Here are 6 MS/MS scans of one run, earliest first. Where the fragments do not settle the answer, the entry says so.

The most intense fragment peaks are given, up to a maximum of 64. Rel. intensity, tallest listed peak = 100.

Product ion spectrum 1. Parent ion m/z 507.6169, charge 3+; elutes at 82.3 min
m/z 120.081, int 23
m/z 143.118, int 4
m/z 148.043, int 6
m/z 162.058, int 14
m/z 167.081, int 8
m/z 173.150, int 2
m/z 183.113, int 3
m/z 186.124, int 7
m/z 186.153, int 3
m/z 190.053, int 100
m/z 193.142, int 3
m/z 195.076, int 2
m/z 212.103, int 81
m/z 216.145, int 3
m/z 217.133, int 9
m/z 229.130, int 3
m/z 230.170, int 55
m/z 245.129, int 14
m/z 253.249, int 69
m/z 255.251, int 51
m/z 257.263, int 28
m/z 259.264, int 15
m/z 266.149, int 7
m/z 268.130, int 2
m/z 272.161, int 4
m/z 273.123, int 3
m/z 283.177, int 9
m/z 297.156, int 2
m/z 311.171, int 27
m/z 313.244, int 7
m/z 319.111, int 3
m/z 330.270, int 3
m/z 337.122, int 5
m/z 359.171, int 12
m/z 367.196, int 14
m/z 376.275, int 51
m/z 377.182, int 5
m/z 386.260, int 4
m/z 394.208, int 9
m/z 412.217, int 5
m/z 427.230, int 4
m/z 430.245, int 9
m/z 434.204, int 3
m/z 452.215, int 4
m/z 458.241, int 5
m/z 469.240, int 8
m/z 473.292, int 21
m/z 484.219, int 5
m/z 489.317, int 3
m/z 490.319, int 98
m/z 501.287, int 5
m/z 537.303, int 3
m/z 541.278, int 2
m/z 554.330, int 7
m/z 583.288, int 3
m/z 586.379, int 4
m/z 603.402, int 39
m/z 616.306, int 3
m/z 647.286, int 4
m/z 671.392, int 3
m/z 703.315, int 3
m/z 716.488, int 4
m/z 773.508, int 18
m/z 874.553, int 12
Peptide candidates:
#1 [+42.0106]-M[+15.9949]FPNVTGLLNK[+229.1629] (very high, 99%)
Elemental formula: C66[13C]4H114N15[15N]O19S; Calculated monoisotopic mass: 1519.8271 Da; Matched intensity: 66%; Neutral mass: 1519.829 Da; Order not shown by the fragments: P3-V5
Explained peaks:
m/z 120.081, int 23, id imm(F)
m/z 143.118, int 4, id ?
m/z 148.043, int 6, id ?
m/z 162.058, int 14, id a1
m/z 167.081, int 8, id ?
m/z 173.150, int 2, id ?
m/z 183.113, int 3, id ?
m/z 186.124, int 7, id ?
m/z 186.153, int 3, id ?
m/z 190.053, int 100, id b1
m/z 193.142, int 3, id ?
m/z 195.076, int 2, id ?
m/z 212.103, int 81, id int(PN)
m/z 216.145, int 3, id ?
m/z 217.133, int 9, id int(FP-28)
m/z 229.130, int 3, id ?
m/z 230.170, int 55, id intact tag
m/z 245.129, int 14, id int(FP)
m/z 253.249, int 69, id ?
m/z 255.251, int 51, id ?
m/z 257.263, int 28, id ?
m/z 259.264, int 15, id ?
m/z 266.149, int 7, id ?
m/z 268.130, int 2, id ?
m/z 272.161, int 4, id int(TGL)
m/z 273.123, int 3, id b2-64
m/z 283.177, int 9, id ?
m/z 297.156, int 2, id ?
m/z 311.171, int 27, id int(PNV)
m/z 313.244, int 7, id ?
m/z 319.111, int 3, id b2-18
m/z 330.270, int 3, id ?
m/z 337.122, int 5, id b2
m/z 359.171, int 12, id int(FPN)
m/z 367.196, int 14, id ?
m/z 376.275, int 51, id y1
m/z 377.182, int 5, id ?
m/z 386.260, int 4, id ?
m/z 394.208, int 9, id ?
m/z 412.217, int 5, id int(PNVT)
m/z 427.230, int 4, id ?
m/z 430.245, int 9, id ?
m/z 434.204, int 3, id ?
m/z 452.215, int 4, id ?
m/z 458.241, int 5, id int(FPNV)
m/z 469.240, int 8, id int(PNVTG)
m/z 473.292, int 21, id y2-17
m/z 484.219, int 5, id b4-64
m/z 489.317, int 3, id ?
m/z 490.319, int 98, id y2
m/z 501.287, int 5, id ?
m/z 537.303, int 3, id ?
m/z 541.278, int 2, id ?
m/z 554.330, int 7, id ?
m/z 583.288, int 3, id b5-64
m/z 586.379, int 4, id y3-17
m/z 603.402, int 39, id y3
m/z 616.306, int 3, id ?
m/z 647.286, int 4, id b5
m/z 671.392, int 3, id ?
m/z 703.315, int 3, id ?
m/z 716.488, int 4, id y4
m/z 773.508, int 18, id y5
m/z 874.553, int 12, id y6

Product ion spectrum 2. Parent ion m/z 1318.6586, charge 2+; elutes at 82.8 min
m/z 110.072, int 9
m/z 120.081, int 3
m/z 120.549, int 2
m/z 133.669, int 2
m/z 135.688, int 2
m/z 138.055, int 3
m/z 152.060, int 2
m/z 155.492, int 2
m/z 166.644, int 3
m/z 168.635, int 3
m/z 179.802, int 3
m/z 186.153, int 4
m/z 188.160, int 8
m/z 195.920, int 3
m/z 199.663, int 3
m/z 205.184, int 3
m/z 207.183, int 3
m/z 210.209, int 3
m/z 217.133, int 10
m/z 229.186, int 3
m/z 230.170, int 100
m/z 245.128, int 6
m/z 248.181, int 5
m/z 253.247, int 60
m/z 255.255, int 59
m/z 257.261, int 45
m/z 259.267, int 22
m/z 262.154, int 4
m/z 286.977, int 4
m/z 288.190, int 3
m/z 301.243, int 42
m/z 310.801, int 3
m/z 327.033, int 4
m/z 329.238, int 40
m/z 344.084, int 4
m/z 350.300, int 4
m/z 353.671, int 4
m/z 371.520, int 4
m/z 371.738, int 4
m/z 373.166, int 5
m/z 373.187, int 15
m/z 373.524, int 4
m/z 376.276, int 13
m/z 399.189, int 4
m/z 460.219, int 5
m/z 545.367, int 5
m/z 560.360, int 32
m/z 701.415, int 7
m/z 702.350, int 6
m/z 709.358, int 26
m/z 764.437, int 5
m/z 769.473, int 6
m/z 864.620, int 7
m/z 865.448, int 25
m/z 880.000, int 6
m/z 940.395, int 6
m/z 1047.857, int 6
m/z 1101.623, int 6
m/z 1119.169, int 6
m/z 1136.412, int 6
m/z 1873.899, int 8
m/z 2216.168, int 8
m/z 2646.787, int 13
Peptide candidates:
#1 [+229.1629]-VPFQSLEALGC[+45.9877]HVDGVC[+45.9877]PSK[+229.1629] (high, 90%)
Source protein: Protein DJ-1 D (KIW84_054138, A0A9D4WV12); Neutral mass: 2635.303 Da
Explained peaks:
m/z 110.072, int 9, id imm(H)
m/z 120.081, int 3, id imm(F)
m/z 120.549, int 2, id ?
m/z 133.669, int 2, id ?
m/z 135.688, int 2, id ?
m/z 138.055, int 3, id ?
m/z 152.060, int 2, id ?
m/z 155.492, int 2, id ?
m/z 166.644, int 3, id ?
m/z 168.635, int 3, id ?
m/z 179.802, int 3, id ?
m/z 186.153, int 4, id ?
m/z 188.160, int 8, id ?
m/z 195.920, int 3, id ?
m/z 199.663, int 3, id ?
m/z 205.184, int 3, id ?
m/z 207.183, int 3, id ?
m/z 210.209, int 3, id ?
m/z 217.133, int 10, id ?
m/z 229.186, int 3, id ?
m/z 230.170, int 100, id intact tag
m/z 245.128, int 6, id ?
m/z 248.181, int 5, id ?
m/z 253.247, int 60, id ?
m/z 255.255, int 59, id ?
m/z 257.261, int 45, id ?
m/z 259.267, int 22, id ?
m/z 262.154, int 4, id ?
m/z 286.977, int 4, id ?
m/z 288.190, int 3, id ?
m/z 301.243, int 42, id a1
m/z 310.801, int 3, id ?
m/z 327.033, int 4, id ?
m/z 329.238, int 40, id b1
m/z 344.084, int 4, id int(GC[+45.9877]H)
m/z 350.300, int 4, id ?
m/z 353.671, int 4, id ?
m/z 371.520, int 4, id ?
m/z 371.738, int 4, id ?
m/z 373.166, int 5, id ?
m/z 373.187, int 15, id int(PFQ)
m/z 373.524, int 4, id ?
m/z 376.276, int 13, id y1
m/z 399.189, int 4, id ?
m/z 460.219, int 5, id int(PFQS)
m/z 545.367, int 5, id a3
m/z 560.360, int 32, id y3
m/z 701.415, int 7, id b4
m/z 702.350, int 6, id int(PFQSLE)
m/z 709.358, int 26, id y4
m/z 764.437, int 5, id ?
m/z 769.473, int 6, id ?
m/z 864.620, int 7, id ?
m/z 865.448, int 25, id y6
m/z 880.000, int 6, id ?
m/z 940.395, int 6, id ?
m/z 1047.857, int 6, id ?
m/z 1101.623, int 6, id b8
m/z 1119.169, int 6, id ?
m/z 1136.412, int 6, id ?
m/z 1873.899, int 8, id ?
m/z 2216.168, int 8, id ?
m/z 2646.787, int 13, id ?

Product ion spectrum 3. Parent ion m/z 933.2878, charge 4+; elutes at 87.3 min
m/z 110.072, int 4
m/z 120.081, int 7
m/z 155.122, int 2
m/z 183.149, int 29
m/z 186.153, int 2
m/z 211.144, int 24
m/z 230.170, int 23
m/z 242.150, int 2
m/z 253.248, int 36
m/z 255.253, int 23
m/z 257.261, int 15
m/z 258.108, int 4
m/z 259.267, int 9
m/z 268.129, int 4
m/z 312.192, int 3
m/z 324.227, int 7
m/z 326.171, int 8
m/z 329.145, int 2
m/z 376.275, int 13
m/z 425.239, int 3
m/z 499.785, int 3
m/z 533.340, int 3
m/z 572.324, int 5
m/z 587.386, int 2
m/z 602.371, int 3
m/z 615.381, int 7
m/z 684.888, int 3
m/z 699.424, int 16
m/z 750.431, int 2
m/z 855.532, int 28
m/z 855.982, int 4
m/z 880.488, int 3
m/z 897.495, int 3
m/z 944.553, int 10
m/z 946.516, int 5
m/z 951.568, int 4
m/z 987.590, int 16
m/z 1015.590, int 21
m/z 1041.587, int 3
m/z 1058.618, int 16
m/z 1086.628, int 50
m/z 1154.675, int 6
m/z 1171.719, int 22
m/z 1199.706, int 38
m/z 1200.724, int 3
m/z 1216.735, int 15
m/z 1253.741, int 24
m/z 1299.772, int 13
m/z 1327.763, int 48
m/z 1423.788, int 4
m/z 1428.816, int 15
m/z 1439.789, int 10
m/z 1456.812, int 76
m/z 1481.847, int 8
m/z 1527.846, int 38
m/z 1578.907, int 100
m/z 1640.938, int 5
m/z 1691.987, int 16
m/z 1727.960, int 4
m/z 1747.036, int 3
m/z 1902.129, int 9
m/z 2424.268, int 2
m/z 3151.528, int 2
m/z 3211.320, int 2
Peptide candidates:
#1 [+229.1629]-FRVPTNAALQEALSTPILPLDVLADRPPEK[+229.1629] (very high, 99%)
Elemental formula: C164[13C]8H283N41[15N]2O48; Calculated monoisotopic mass: 3729.1235 Da; Matched intensity: 82%; Source protein: Translocon-associated protein subunit beta (KIW84_033159, A0A9D4XV76); Neutral mass: 3729.122 Da; Order not shown by the fragments: F1-R2, V3-N6, P16-I17, A24-D25, P28-E29
Explained peaks:
m/z 110.072, int 4, id ?
m/z 120.081, int 7, id imm(F)
m/z 155.122, int 2, id ?
m/z 183.149, int 29, id int(PI-28)
m/z 186.153, int 2, id ?
m/z 211.144, int 24, id int(PI)
m/z 230.170, int 23, id intact tag
m/z 242.150, int 2, id int(LQ)
m/z 253.248, int 36, id ?
m/z 255.253, int 23, id ?
m/z 257.261, int 15, id ?
m/z 258.108, int 4, id int(QE)
m/z 259.267, int 9, id ?
m/z 268.129, int 4, id ?
m/z 312.192, int 3, id int(TPI)
m/z 324.227, int 7, id int(PIL)
m/z 326.171, int 8, id int(PLD)
m/z 329.145, int 2, id int(QEA)
m/z 376.275, int 13, id y1
m/z 425.239, int 3, id int(PLDV)
m/z 499.785, int 3, id b7-17^2
m/z 533.340, int 3, id b2
m/z 572.324, int 5, id ?
m/z 587.386, int 2, id ?
m/z 602.371, int 3, id y3
m/z 615.381, int 7, id b3-17
m/z 684.888, int 3, id y10^2
m/z 699.424, int 16, id y4
m/z 750.431, int 2, id ?
m/z 855.532, int 28, id y5
m/z 855.982, int 4, id b14-17^2
m/z 880.488, int 3, id ?
m/z 897.495, int 3, id ?
m/z 944.553, int 10, id b6
m/z 946.516, int 5, id ?
m/z 951.568, int 4, id y15^2
m/z 987.590, int 16, id a7
m/z 1015.590, int 21, id b7
m/z 1041.587, int 3, id y7
m/z 1058.618, int 16, id ?
m/z 1086.628, int 50, id b8
m/z 1154.675, int 6, id y8
m/z 1171.719, int 22, id a9
m/z 1199.706, int 38, id b9
m/z 1200.724, int 3, id ?
m/z 1216.735, int 15, id ?
m/z 1253.741, int 24, id y9
m/z 1299.772, int 13, id a10
m/z 1327.763, int 48, id b10
m/z 1423.788, int 4, id ?
m/z 1428.816, int 15, id a11
m/z 1439.789, int 10, id b11-17
m/z 1456.812, int 76, id b11
m/z 1481.847, int 8, id y11
m/z 1527.846, int 38, id b12
m/z 1578.907, int 100, id y12
m/z 1640.938, int 5, id b13
m/z 1691.987, int 16, id y13
m/z 1727.960, int 4, id b14
m/z 1747.036, int 3, id ?
m/z 1902.129, int 9, id y15
m/z 2424.268, int 2, id ?
m/z 3151.528, int 2, id ?
m/z 3211.320, int 2, id ?

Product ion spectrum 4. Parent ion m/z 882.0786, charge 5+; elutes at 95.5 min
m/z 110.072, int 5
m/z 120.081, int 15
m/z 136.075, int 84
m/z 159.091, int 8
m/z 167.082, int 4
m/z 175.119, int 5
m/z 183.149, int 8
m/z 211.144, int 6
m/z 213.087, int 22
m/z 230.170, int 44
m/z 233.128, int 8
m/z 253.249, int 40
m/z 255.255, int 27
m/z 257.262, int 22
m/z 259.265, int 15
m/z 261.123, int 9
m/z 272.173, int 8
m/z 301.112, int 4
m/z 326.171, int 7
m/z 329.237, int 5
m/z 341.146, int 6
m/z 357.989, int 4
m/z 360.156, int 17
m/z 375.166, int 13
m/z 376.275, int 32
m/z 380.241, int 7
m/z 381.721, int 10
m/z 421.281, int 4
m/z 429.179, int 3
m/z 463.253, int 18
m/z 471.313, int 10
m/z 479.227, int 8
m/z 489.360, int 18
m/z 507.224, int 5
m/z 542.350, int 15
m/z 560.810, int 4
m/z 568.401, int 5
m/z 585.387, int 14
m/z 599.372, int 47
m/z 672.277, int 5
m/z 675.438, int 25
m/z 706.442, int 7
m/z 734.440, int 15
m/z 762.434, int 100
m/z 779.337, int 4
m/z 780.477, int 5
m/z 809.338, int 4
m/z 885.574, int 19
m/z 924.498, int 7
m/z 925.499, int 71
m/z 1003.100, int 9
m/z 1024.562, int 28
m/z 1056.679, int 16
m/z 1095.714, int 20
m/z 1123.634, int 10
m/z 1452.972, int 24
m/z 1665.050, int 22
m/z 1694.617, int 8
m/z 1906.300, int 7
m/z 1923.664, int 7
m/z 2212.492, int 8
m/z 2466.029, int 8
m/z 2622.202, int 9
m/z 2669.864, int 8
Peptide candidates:
#1 [+229.1629]-VAAAGYYVVVPDFFNGEPYNPENPNK[+229.1629]PLPIWIK[+229.1629] (high, 90%)
Elemental formula: C203[13C]12H316N43[15N]3O53; Calculated monoisotopic mass: 4405.3760 Da; Matched intensity: 67%; Source protein: Dienelactone hydrolase domain-containing protein (KIW84_041102, A0A9D4XC42); Neutral mass: 4405.357 Da; Order not shown by the fragments: V10-N25, P27-L28, P29-I30
Explained peaks:
m/z 110.072, int 5, id ?
m/z 120.081, int 15, id imm(F)
m/z 136.075, int 84, id imm(Y)
m/z 159.091, int 8, id imm(W)
m/z 167.082, int 4, id ?
m/z 175.119, int 5, id ?
m/z 183.149, int 8, id int(PL-28)
m/z 211.144, int 6, id int(PL)
m/z 213.087, int 22, id int(PD)
m/z 230.170, int 44, id intact tag
m/z 233.128, int 8, id int(PY-28)
m/z 253.249, int 40, id ?
m/z 255.255, int 27, id ?
m/z 257.262, int 22, id ?
m/z 259.265, int 15, id ?
m/z 261.123, int 9, id int(PY)
m/z 272.173, int 8, id ?
m/z 301.112, int 4, id int(NGE)
m/z 326.171, int 7, id ?
m/z 329.237, int 5, id b1
m/z 341.146, int 6, id int(NPE)
m/z 357.989, int 4, id ?
m/z 360.156, int 17, id int(PDF)
m/z 375.166, int 13, id int(PYN)
m/z 376.275, int 32, id y1
m/z 380.241, int 7, id ?
m/z 381.721, int 10, id ?
m/z 421.281, int 4, id int(PLPI)
m/z 429.179, int 3, id ?
m/z 463.253, int 18, id ?
m/z 471.313, int 10, id b3
m/z 479.227, int 8, id ?
m/z 489.360, int 18, id y2
m/z 507.224, int 5, id int(PDFF)
m/z 542.350, int 15, id b4
m/z 560.810, int 4, id ?
m/z 568.401, int 5, id int(K[+229.1629]PL)
m/z 585.387, int 14, id ?
m/z 599.372, int 47, id b5
m/z 672.277, int 5, id ?
m/z 675.438, int 25, id y3
m/z 706.442, int 7, id ?
m/z 734.440, int 15, id a6
m/z 762.434, int 100, id b6
m/z 779.337, int 4, id ?
m/z 780.477, int 5, id ?
m/z 809.338, int 4, id ?
m/z 885.574, int 19, id y5
m/z 924.498, int 7, id ?
m/z 925.499, int 71, id b7
m/z 1003.100, int 9, id ?
m/z 1024.562, int 28, id b8
m/z 1056.679, int 16, id ?
m/z 1095.714, int 20, id y7
m/z 1123.634, int 10, id b9
m/z 1452.972, int 24, id y8
m/z 1665.050, int 22, id ?
m/z 1694.617, int 8, id ?
m/z 1906.300, int 7, id ?
m/z 1923.664, int 7, id ?
m/z 2212.492, int 8, id ?
m/z 2466.029, int 8, id ?
m/z 2622.202, int 9, id ?
m/z 2669.864, int 8, id ?

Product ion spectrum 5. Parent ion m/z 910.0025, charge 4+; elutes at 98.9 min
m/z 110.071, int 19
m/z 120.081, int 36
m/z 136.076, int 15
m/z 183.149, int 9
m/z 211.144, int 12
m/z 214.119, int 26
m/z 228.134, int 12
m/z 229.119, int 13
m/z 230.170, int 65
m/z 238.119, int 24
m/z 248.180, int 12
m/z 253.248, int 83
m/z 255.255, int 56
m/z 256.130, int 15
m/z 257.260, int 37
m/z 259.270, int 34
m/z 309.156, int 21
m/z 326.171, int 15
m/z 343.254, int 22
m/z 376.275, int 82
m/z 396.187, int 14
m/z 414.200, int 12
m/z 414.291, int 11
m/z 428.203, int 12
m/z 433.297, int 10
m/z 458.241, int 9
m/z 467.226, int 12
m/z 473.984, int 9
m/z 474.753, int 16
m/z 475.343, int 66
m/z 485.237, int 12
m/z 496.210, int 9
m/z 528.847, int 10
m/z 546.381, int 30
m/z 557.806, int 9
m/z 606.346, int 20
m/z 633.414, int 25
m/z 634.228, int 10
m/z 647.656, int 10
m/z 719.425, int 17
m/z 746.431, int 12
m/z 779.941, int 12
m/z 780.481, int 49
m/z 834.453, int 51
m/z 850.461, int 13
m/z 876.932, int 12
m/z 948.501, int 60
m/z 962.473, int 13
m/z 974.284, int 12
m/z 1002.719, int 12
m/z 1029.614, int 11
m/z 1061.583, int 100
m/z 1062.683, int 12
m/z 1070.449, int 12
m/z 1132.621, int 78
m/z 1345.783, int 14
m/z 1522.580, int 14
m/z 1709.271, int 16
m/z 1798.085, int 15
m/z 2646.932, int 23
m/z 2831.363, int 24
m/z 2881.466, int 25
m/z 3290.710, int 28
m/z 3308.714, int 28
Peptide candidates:
#1 [+229.1629]-GFATIDNLALVNVEGTGMAGVPGTASAIFSAVK[+229.1629] (high, 90%)
Elemental formula: C157[13C]8H268N38[15N]2O49S; Calculated monoisotopic mass: 3635.9639 Da; Matched intensity: 48%; Neutral mass: 3635.981 Da; Order not shown by the fragments: G1-T4, L10-I28
Explained peaks:
m/z 110.071, int 19, id ?
m/z 120.081, int 36, id imm(F)
m/z 136.076, int 15, id ?
m/z 183.149, int 9, id ?
m/z 211.144, int 12, id ?
m/z 214.119, int 26, id ?
m/z 228.134, int 12, id int(AGV)
m/z 229.119, int 13, id ?
m/z 230.170, int 65, id intact tag
m/z 238.119, int 24, id int(PGT-18)
m/z 248.180, int 12, id ?
m/z 253.248, int 83, id ?
m/z 255.255, int 56, id ?
m/z 256.130, int 15, id int(PGT)
m/z 257.260, int 37, id ?
m/z 259.270, int 34, id ?
m/z 309.156, int 21, id ?
m/z 326.171, int 15, id ?
m/z 343.254, int 22, id ?
m/z 376.275, int 82, id y1
m/z 396.187, int 14, id ?
m/z 414.200, int 12, id int(DNLA)
m/z 414.291, int 11, id ?
m/z 428.203, int 12, id ?
m/z 433.297, int 10, id ?
m/z 458.241, int 9, id ?
m/z 467.226, int 12, id ?
m/z 473.984, int 9, id ?
m/z 474.753, int 16, id ?
m/z 475.343, int 66, id y2
m/z 485.237, int 12, id int(PGTASA)
m/z 496.210, int 9, id ?
m/z 528.847, int 10, id ?
m/z 546.381, int 30, id y3
m/z 557.806, int 9, id ?
m/z 606.346, int 20, id b4
m/z 633.414, int 25, id y4
m/z 634.228, int 10, id ?
m/z 647.656, int 10, id ?
m/z 719.425, int 17, id b5
m/z 746.431, int 12, id ?
m/z 779.941, int 12, id ?
m/z 780.481, int 49, id y5
m/z 834.453, int 51, id b6
m/z 850.461, int 13, id ?
m/z 876.932, int 12, id ?
m/z 948.501, int 60, id b7
m/z 962.473, int 13, id ?
m/z 974.284, int 12, id ?
m/z 1002.719, int 12, id ?
m/z 1029.614, int 11, id ?
m/z 1061.583, int 100, id b8
m/z 1062.683, int 12, id ?
m/z 1070.449, int 12, id ?
m/z 1132.621, int 78, id b9
m/z 1345.783, int 14, id ?
m/z 1522.580, int 14, id ?
m/z 1709.271, int 16, id ?
m/z 1798.085, int 15, id ?
m/z 2646.932, int 23, id ?
m/z 2831.363, int 24, id ?
m/z 2881.466, int 25, id ?
m/z 3290.710, int 28, id ?
m/z 3308.714, int 28, id ?

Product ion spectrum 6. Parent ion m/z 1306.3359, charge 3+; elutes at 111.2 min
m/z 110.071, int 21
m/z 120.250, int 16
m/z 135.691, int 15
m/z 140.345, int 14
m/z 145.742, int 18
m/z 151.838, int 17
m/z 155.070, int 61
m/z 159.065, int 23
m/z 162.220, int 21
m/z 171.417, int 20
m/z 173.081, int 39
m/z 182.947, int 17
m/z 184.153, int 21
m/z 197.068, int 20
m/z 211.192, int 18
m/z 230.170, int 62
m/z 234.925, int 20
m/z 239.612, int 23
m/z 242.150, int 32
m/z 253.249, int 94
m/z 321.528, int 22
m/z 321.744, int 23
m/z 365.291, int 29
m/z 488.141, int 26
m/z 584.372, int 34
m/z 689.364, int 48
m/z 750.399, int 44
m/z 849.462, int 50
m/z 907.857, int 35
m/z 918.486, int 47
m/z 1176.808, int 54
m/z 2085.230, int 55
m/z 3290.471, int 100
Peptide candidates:
#1 [+229.1629]-FQSSAVSALQEAAESYLVGLFEDTNLC[+45.9877]AIHAK[+229.1629] (low, 60%)
Neutral mass: 3915.986 Da
Explained peaks:
m/z 110.071, int 21, id imm(H)
m/z 120.250, int 16, id ?
m/z 135.691, int 15, id ?
m/z 140.345, int 14, id ?
m/z 145.742, int 18, id ?
m/z 151.838, int 17, id ?
m/z 155.070, int 61, id ?
m/z 159.065, int 23, id ?
m/z 162.220, int 21, id ?
m/z 171.417, int 20, id ?
m/z 173.081, int 39, id ?
m/z 182.947, int 17, id ?
m/z 184.153, int 21, id ?
m/z 197.068, int 20, id ?
m/z 211.192, int 18, id ?
m/z 230.170, int 62, id intact tag
m/z 234.925, int 20, id ?
m/z 239.612, int 23, id ?
m/z 242.150, int 32, id ?
m/z 253.249, int 94, id ?
m/z 321.528, int 22, id ?
m/z 321.744, int 23, id ?
m/z 365.291, int 29, id ?
m/z 488.141, int 26, id ?
m/z 584.372, int 34, id y3
m/z 689.364, int 48, id ?
m/z 750.399, int 44, id b5
m/z 849.462, int 50, id b6
m/z 907.857, int 35, id ?
m/z 918.486, int 47, id b7-18
m/z 1176.808, int 54, id ?
m/z 2085.230, int 55, id ?
m/z 3290.471, int 100, id ?

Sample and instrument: This one is from Lathyrus oleraceus subsp. oleraceus. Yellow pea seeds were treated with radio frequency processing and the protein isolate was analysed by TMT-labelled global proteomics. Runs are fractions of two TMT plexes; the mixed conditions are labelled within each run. Sample details: material: seed protein isolate. The digest was prepared with trypsin. The instrument in this experiment was Q Exactive.